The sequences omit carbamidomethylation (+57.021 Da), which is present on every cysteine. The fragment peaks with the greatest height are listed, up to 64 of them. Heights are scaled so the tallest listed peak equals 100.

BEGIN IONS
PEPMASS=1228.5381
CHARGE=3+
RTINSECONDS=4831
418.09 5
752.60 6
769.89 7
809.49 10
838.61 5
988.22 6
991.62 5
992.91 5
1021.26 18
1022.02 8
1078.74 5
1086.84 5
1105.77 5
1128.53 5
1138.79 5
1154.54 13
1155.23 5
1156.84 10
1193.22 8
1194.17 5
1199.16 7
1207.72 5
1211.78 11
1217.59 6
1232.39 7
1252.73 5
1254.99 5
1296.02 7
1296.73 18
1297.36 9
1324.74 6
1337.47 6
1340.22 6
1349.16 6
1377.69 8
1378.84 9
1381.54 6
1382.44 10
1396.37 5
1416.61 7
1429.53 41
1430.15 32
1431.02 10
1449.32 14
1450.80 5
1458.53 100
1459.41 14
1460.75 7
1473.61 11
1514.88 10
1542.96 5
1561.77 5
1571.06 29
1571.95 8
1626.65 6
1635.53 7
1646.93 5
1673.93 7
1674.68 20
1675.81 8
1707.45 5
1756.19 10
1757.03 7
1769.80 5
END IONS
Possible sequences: no peptide assigned
Measured neutral mass: 3682.592 Da

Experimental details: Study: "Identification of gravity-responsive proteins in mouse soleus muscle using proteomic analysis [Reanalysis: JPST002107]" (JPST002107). The sample comes from Mus musculus. Sample details: strain: C57BL/6J; material: soleus muscle; treatment: hypergravity. The digestion used trypsin. Acquired on LTQ Orbitrap Elite. MS2 resolution: low (0.5 m/z tolerance).